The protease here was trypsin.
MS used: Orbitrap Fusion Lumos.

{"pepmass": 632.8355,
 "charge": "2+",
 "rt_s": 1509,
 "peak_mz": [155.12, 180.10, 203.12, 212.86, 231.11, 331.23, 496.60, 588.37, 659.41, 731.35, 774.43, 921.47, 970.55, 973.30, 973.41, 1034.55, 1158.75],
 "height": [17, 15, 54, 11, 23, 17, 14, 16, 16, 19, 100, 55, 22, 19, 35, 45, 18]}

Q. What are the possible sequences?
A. VMLM[+15.9949]DASAVALK
Estimated confidence: near certain

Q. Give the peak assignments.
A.
774.43: y8
921.47: y9
203.12: a2
1034.55: y10
231.11: b2
970.55: y10-CH4SO
331.23: y3
588.37: y6
659.41: y7